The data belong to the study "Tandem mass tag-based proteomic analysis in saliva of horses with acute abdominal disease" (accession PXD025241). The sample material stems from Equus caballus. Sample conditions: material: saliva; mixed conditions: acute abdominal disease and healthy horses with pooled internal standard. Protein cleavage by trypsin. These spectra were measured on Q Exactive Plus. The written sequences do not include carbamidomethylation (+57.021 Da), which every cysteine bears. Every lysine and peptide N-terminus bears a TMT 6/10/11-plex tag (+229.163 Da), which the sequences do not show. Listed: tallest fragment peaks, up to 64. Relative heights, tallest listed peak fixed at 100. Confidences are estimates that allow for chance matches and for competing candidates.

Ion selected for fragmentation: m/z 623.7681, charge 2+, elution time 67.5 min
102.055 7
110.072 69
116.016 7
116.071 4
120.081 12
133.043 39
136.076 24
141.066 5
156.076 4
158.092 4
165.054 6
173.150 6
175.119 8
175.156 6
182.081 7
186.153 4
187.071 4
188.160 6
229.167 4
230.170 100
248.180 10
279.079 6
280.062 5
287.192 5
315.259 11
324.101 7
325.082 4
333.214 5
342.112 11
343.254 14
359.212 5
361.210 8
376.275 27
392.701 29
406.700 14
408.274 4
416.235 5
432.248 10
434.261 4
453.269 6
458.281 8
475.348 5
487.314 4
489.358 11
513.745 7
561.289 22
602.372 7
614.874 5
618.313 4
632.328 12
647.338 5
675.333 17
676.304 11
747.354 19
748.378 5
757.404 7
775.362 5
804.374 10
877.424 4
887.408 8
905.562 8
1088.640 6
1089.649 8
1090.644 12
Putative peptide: MAEADGTCY, probability 0.99
Elemental formula: C48[13C]4H80N11[15N]O19S2
Calculated mass: 1245.5209 Da
Precursor error: +0.6 ppm
Bond coverage: 8 of 8
Neutral mass: 1245.522 Da
Specificity: one end was not made by the enzyme
Fragment ions: {"imm(E)": 102.055, "imm(C(cam))": 133.043, "imm(Y)": 136.076, "y1": 182.081, "cleaved tag": 230.170, "y2-H2O": 324.101, "a1": 333.214, "y2": 342.112, "b1": 361.210, "b2": 432.248, "b3": 561.289, "b4": 632.328, "b5": 747.354, "b6": 804.374, "b7-H2O": 887.408}